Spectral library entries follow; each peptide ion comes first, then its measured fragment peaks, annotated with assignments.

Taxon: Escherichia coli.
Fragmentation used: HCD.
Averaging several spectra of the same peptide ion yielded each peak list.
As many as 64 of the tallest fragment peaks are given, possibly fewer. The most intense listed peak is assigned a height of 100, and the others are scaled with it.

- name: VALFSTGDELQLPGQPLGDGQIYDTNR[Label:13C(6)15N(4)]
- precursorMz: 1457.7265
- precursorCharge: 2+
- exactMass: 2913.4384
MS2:
400.217: 100 <y3>, 976.470: 95 <y8>, 120.081: 53 <Imm-F>, 185.127: 52 <y1>, 1640.785: 46 <y15>,
1358.653: 44 <y12>, 284.196: 42 <b3>, 171.112: 39 <b2>, 136.075: 31 <Imm-Y>, 678.307: 29 <y5>,
183.149: 25, 129.102: 24, 515.244: 23 <y4>, 137.116: 23, 791.390: 20 <b8>,
110.071: 18, 90.095: 17, 383.191: 17 <y3-NH3>, 239.175: 17, 101.071: 17 <Imm-Q>,
274.103: 16 <int. TGD>, 299.169: 16 <y2>, 197.128: 16, 1148.516: 15 <y10>, 1704.864: 14,
233.164: 14 <int. LF-CO>, 302.097: 13 <int. GDE>, 175.118: 12, 1694.853: 12, 143.118: 12 <a2>,
361.134: 12 <int. STGD>, 159.091: 12, 245.076: 12 <int. DE>, 341.180: 11, 374.207: 11,
567.239: 11, 201.123: 11, 243.133: 11 <int. EL>, 508.203: 11, 562.322: 11,
235.107: 11 <int. FS>, 187.107: 11, 552.313: 11, 603.263: 11, 498.217: 10 <y4-NH3>,
585.250: 10, 920.435: 10 <b9>, 261.159: 10 <int. LF>, 959.445: 9 <y8-NH3>, 186.087: 9 <int. GQ>,
332.196: 9 <int. ALF>, 403.143: 9 <int. TGDE>, 353.181: 9, 472.166: 9, 169.097: 9,
454.155: 9, 215.138: 9 <int. EL-CO>, 490.178: 9, 415.181: 8 <int. GDEL>, 403.269: 8 <a4>,
356.191: 8, 167.103: 8, 732.318: 8, 431.264: 8 <b4>
Confidence in the match: 99%

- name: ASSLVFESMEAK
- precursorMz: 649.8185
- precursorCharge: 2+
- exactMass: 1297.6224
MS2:
136.076: 100, 230.114: 82, 187.144: 59, 181.097: 32, 841.376: 30 <y7>,
1007.561: 29, 101.072: 25, 120.081: 24 <Imm-F>, 130.087: 22 <y1-NH3>, 129.102: 21 <y1-H2O>,
147.113: 21 <y1>, 186.124: 20, 110.072: 20, 228.098: 20 <b3-H2O>, 292.129: 19,
133.061: 16, 213.087: 16, 940.444: 16 <y8>, 215.139: 14, 201.124: 13 <y2-NH3>,
203.103: 13, 175.120: 13, 235.144: 12, 173.129: 11, 175.107: 11,
719.336: 11, 185.092: 11, 275.102: 10, 159.077: 10 <b2>, 341.182: 10 <b4-H2O>,
558.363: 9, 1006.562: 9, 155.118: 9, 270.181: 9, 533.263: 8,
185.165: 8, 313.187: 8, 565.266: 8 <y5>, 918.432: 8, 694.304: 8 <y6>,
210.087: 8, 157.097: 8, 821.503: 8, 218.150: 8 <y2>, 801.443: 8,
102.055: 8 <Imm-E>, 143.118: 7, 203.122: 7, 317.218: 7, 212.103: 7,
263.139: 7, 214.119: 6, 171.113: 6, 362.205: 6, 559.377: 6,
421.172: 6, 157.134: 6, 242.150: 6, 359.194: 6 <b4>, 298.176: 6,
147.044: 6, 487.324: 6, 131.081: 6 <a2>, 141.102: 6
Confidence in the match: 99%

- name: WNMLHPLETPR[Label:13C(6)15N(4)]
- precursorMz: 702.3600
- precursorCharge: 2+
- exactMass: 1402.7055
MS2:
722.406: 100 <y6>, 110.071: 98 <Imm-H>, 301.129: 67 <b2>, 159.091: 60 <Imm-W>, 120.081: 42,
137.116: 41, 284.102: 36 <b2-NH3>, 90.095: 30, 129.102: 28, 136.076: 27,
185.127: 27 <y1>, 859.464: 26 <y7>, 264.156: 20, 214.097: 19, 183.149: 17 <int. PL-CO>,
383.227: 17 <y3>, 211.144: 15 <int. PL>, 282.179: 15 <y2>, 432.168: 14 <b3>, 678.379: 14,
251.150: 14 <int. LH>, 330.192: 12, 130.065: 11, 339.200: 11, 235.118: 11 <int. HP>,
340.186: 11 <int. PLE>, 637.290: 10, 102.055: 10 <Imm-E>, 101.071: 10, 170.060: 10,
704.391: 10 <y6-H2O>, 132.081: 9, 789.458: 9, 169.060: 9, 609.296: 9,
972.546: 9 <y8>, 149.116: 9, 224.118: 8, 186.087: 8, 625.353: 8 <y5>,
104.053: 8 <Imm-M>, 175.119: 8, 167.092: 8, 201.123: 8, 236.148: 7,
129.066: 7, 183.113: 7, 494.331: 7, 512.269: 7 <y4>, 223.155: 7 <int. LH-CO>,
173.128: 7, 92.564: 7, 141.102: 7, 155.081: 6, 169.133: 6,
219.150: 6, 167.103: 6, 152.107: 6, 120.095: 6, 229.118: 6,
91.054: 6, 246.090: 6 <int. NM>, 721.405: 6, 155.127: 5
Confidence in the match: 99%

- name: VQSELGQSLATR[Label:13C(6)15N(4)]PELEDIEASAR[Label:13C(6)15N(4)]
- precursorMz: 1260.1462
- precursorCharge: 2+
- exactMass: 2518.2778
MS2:
656.359: 100 <y6>, 185.127: 90 <y1>, 414.233: 60 <y4>, 228.134: 40 <b2>, 1250.626: 35,
1239.607: 30 <y11>, 137.116: 28, 1358.692: 28, 167.103: 24, 110.071: 24,
136.075: 24, 90.095: 22, 1863.926: 21 <b17>, 120.095: 20, 312.155: 19,
771.386: 18 <y7>, 129.102: 18, 284.160: 16, 1348.682: 16, 242.149: 15,
101.071: 14 <Imm-Q>, 1013.509: 14, 794.449: 13, 212.148: 13, 1038.542: 13 <y19²⁺>,
117.102: 13, 455.260: 13, 297.155: 12 <b3-H2O>, 238.140: 12, 122.084: 12,
122.097: 12, 315.166: 12 <b3>, 120.081: 12, 217.081: 11 <int. SE>, 256.164: 11 <y2>,
175.119: 11, 169.133: 11, 197.128: 11, 426.197: 11 <b4-H2O>, 216.097: 10 <int. QS>,
201.123: 10 <int. SL>, 343.162: 10, 558.290: 10, 1280.680: 10 <b12>, 140.018: 10,
483.301: 10, 167.116: 10 <y1-H2O>, 1163.593: 10, 211.107: 10 <b2-NH3>, 1242.123: 10,
343.195: 9 <y3>, 140.073: 9, 345.139: 9 <int. QSE>, 755.358: 9, 675.343: 9,
1238.134: 9, 299.171: 8 <int. LGQ>, 327.129: 8 <int. QSE-H2O>, 543.275: 8 <y5>, 185.165: 8,
355.233: 8, 444.209: 8 <b4>, 369.177: 8, 198.087: 8 <int. QS-H2O>
Confidence in the match: 99%